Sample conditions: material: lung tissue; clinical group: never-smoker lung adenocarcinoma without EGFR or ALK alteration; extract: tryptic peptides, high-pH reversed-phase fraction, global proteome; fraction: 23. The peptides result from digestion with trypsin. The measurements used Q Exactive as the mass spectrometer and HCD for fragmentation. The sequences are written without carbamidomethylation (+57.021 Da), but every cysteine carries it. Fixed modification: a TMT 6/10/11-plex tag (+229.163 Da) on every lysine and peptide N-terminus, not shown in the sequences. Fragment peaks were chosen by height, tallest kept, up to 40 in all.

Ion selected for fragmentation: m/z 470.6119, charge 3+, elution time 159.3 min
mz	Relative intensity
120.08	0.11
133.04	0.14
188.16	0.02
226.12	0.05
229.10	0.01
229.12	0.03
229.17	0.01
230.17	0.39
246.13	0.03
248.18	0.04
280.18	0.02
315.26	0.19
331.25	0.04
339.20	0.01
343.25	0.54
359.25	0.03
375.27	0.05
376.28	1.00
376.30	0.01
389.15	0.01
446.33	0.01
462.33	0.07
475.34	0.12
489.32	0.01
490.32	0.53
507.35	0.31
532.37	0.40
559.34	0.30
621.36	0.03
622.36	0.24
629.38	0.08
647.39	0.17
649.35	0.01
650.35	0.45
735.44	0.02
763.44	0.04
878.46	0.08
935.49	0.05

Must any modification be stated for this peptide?
The answer is no.

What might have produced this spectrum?
IFCLDGVK
Estimated confidence: 99%

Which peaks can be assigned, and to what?
- y1, 376.28
- b1, 343.25
- b2, 490.32
- b3, 650.35
- y3, 532.37
- intact tag, 230.17
- a3, 622.36
- a1, 315.26
- y4, 647.39
- imm C(cam), 133.04
- y2, 475.34
- imm F, 120.08
- b5, 878.46
- y4-H2O, 629.38
- a2, 462.33
- b6, 935.49
- b4, 763.44
- internal LD, 229.12
- y1-NH3, 359.25
- a4, 735.44
- internal CLD, 389.15

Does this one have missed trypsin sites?
None.

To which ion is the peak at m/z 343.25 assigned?
m/z 343.25 is identified as b1, representing the first residue (I), charge 1+.